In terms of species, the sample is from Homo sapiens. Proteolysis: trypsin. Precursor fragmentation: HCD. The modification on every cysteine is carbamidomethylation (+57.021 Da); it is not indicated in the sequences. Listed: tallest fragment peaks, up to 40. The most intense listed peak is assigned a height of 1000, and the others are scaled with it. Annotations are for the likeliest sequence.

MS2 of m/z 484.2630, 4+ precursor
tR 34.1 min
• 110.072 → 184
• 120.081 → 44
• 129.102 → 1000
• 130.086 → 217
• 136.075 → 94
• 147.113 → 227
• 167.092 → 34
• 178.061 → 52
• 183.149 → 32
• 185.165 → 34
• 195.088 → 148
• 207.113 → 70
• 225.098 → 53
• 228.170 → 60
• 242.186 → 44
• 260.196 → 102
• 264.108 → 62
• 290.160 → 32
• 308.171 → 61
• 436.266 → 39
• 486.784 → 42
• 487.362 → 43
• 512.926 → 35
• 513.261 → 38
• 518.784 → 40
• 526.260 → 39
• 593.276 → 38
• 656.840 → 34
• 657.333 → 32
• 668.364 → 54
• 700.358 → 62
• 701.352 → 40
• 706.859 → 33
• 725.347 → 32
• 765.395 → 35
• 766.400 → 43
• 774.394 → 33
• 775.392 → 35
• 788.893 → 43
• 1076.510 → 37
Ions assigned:
y1 147.113
y2 260.196
y8(2+) 518.784
y10(2+) 656.840
y11(2+) 700.358
y12(3+) 512.926
b2 228.170
b12(2+) 706.859
y1-H2O 129.102
y1-NH3 130.086
y2-H2O 242.186
y8-CH4SO(2+) 486.784
internal IGH 308.171
internal KIGH 436.266
imm. H 110.072
imm. F 120.081
imm. Y 136.075
y12(3+)+i 513.261
Plausible peptides: {"VKIGHSFENRPM[Oxidation]YVLK": "99%"}
Precursor error: -0.8 ppm
Species: Homo sapiens
Precursor neutral mass: 1933.023 Da